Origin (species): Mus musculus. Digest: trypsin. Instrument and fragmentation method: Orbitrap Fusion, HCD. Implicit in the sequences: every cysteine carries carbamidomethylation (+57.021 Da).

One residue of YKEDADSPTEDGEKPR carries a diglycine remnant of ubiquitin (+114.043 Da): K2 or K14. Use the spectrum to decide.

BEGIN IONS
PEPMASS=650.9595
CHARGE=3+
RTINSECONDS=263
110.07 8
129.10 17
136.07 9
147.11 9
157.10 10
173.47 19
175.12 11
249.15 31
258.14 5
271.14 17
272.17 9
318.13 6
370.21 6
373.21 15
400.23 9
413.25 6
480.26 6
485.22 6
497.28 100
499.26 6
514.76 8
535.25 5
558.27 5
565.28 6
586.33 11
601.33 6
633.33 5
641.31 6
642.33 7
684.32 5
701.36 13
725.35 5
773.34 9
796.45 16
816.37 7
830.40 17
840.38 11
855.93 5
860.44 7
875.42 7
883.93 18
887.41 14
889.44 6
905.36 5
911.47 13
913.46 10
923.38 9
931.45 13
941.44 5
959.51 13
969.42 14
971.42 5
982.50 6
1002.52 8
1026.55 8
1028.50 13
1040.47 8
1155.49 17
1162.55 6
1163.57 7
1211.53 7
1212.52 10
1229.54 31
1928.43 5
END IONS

y6 at 701.36, y7 at 830.40 and y8 at 931.45 will fit K2 but will not fit K14. With the modification at K2, the peptide reads YK(+114.04)EDADSPTEDGEKPR.

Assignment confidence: 99%
Fragment assignments: 830.40 [y7] | 931.45 [y8] | 701.36 [y6] | 1028.50 [y9] | 175.12 [y1] | 586.33 [y5] | 773.34 [y14^2] | 136.07 [Imm-Y] | 923.38 [b7] | 272.17 [y2] | 514.76 [y9^2] | 905.36 [b7-H2O] | 535.25 [b3] | 558.27 [y10^2]